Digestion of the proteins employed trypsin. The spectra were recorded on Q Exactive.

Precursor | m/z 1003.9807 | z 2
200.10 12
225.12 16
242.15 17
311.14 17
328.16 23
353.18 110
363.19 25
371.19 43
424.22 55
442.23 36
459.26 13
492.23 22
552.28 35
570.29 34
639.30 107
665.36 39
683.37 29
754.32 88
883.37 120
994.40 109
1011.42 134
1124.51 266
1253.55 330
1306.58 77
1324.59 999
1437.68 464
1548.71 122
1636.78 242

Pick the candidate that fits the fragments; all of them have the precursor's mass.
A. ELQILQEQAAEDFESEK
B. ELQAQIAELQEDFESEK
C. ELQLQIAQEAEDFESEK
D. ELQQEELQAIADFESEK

ELQAQIAELQEDFESEK, labeled B.

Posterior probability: 99%
Assignments:
| m/z | ion |
|---|---|
| 200.10 | int. QA |
| 225.12 | b2-H2O |
| 242.15 | int. LQ |
| 328.16 | int. QAQ |
| 353.18 | b3-H2O |
| 363.19 | y3 |
| 371.19 | b3 |
| 424.22 | b4-H2O |
| 442.23 | b4 |
| 492.23 | y4 |
| 552.28 | b5-H2O |
| 570.29 | b5 |
| 639.30 | y5 |
| 665.36 | b6-H2O |
| 683.37 | b6 |
| 754.32 | y6 |
| 883.37 | y7 |
| 994.40 | y8-NH3 |
| 1011.42 | y8 |
| 1124.51 | y9 |
| 1253.55 | y10 |
| 1306.58 | y11-H2O |
| 1324.59 | y11 |
| 1437.68 | y12 |
| 1548.71 | y13-NH3 |
| 1636.78 | y14 |